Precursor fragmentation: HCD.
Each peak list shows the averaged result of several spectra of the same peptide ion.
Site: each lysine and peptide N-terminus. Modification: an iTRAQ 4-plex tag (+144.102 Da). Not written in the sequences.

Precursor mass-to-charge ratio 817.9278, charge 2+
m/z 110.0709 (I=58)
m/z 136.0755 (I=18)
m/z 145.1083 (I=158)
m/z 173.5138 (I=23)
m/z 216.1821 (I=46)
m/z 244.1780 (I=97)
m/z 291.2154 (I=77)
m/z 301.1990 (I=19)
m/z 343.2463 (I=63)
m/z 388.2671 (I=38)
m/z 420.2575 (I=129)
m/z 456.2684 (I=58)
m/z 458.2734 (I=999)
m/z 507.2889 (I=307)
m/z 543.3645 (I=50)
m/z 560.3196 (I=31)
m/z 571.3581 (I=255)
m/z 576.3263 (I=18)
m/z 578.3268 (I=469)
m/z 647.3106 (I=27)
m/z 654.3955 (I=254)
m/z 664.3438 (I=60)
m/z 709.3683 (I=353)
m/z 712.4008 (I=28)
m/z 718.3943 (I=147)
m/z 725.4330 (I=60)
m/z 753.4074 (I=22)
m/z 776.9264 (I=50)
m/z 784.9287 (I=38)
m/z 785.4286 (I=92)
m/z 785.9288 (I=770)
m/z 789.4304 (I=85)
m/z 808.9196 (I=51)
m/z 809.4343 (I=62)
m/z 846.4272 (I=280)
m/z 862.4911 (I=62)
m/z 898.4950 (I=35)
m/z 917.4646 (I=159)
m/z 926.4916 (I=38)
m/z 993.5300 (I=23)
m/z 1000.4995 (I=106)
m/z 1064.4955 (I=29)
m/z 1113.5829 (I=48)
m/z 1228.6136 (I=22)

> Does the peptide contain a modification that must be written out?
Yes, the following: oxidation on M5.

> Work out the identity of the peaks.
110.0709 imm(H), 145.1083 whole tag, 216.1821 a1, 244.1780 b1, 343.2463 b2, 420.2575 y2, 458.2734 b3, 507.2889 y3, 543.3645 a4, 560.3196 y4-18, 571.3581 b4, 578.3268 y4, 654.3955 b5-64, 709.3683 y5, 718.3943 b5, 725.4330 b6-64, 785.9288 precursor-64(2+), 789.4304 b6, 808.9196 precursor-18(2+), 809.4343 precursor-18(2+) 13C, 846.4272 y6, 862.4911 b7-64, 898.4950 a7, 917.4646 y7, 926.4916 b7, 993.5300 b8-64, 1000.4995 y8-64, 1064.4955 y8, 1113.5829 y9-64, 1228.6136 y10-64

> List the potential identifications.
1) VVDLM(+15.99)AHMASKE - confident

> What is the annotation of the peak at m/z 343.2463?
The peak at m/z 343.2463 is the ion b2, which here means the first 2 residues (VV), charge 1+.

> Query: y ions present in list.
y2, y3, y4, y5, y6, y7 and y8.

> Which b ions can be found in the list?
b1, b2, b3, b4, b5, b6 and b7.